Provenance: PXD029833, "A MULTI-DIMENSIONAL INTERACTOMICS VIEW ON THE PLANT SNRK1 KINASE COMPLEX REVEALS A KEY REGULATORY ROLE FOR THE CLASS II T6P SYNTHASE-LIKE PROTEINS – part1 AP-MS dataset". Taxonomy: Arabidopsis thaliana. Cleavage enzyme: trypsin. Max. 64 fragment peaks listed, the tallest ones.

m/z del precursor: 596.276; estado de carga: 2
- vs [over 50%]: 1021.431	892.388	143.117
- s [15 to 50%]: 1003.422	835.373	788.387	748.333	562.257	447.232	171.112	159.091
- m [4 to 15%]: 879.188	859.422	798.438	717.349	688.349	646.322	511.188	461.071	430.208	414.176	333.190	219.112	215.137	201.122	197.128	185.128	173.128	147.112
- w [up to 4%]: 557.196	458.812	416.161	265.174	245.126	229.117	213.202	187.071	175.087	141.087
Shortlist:
#1 AVEGSWDNWK, 99%
Modified residues: none
Chemical formula: C54H74N14O17
Measured neutral mass: 1190.537 Da
Order taken from the database: A1-V2
Assigned peaks: 1021.431 (y_8); 892.388 (y_7); 143.117 (a_2); 171.112 (b_2); 1003.422 (y_8-18); 562.257 (y_4); 447.232 (y_3); 835.373 (y_6); 159.091 (immonium W); 748.333 (y_5); 333.190 (y_2); 201.122 (internal VE-28); 430.208 (y_3-17); 147.112 (y_1); 229.117 (internal VE); 187.071 (internal EG)